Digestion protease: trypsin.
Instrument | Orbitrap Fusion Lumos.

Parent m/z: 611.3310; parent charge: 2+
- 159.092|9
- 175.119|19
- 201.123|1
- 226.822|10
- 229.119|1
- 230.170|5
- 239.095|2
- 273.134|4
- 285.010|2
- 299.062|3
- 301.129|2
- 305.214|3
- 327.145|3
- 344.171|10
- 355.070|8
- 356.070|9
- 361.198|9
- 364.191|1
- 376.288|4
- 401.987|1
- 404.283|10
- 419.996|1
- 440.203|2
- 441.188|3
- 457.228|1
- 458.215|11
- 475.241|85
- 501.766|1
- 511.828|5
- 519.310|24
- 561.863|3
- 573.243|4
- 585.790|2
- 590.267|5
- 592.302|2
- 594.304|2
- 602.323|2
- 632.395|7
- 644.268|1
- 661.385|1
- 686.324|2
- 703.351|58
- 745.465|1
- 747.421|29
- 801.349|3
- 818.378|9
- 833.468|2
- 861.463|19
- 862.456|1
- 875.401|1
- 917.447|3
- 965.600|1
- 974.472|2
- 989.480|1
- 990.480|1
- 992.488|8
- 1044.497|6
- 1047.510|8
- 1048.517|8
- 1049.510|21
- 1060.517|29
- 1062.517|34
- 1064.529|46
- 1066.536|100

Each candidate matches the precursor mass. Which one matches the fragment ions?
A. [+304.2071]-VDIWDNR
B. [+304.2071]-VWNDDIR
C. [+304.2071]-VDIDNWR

C, [+304.2071]-VDIDNWR. Count of matched b and y ions: 7 for A, 3 for B and 11 for C.

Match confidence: 0.99
Peaks accounted for: immonium W at 159.09; y1 at 175.12; int. DI-28 at 201.12; int. DI at 229.12; int. NW-28 at 273.13; int. NW at 301.13; cleaved tag at 305.21; y2-17 at 344.17; y2 at 361.20; a1 at 376.29; b1 at 404.28; y3-18 at 457.23; y3-17 at 458.22; y3 at 475.24; b2 at 519.31; y4-17 at 573.24; y4 at 590.27; precursor-18^2 at 602.32; b3 at 632.40; y5-17 at 686.32; y5 at 703.35; b4 at 747.42; y6-17 at 801.35; y6 at 818.38; a5 at 833.47; b5 at 861.46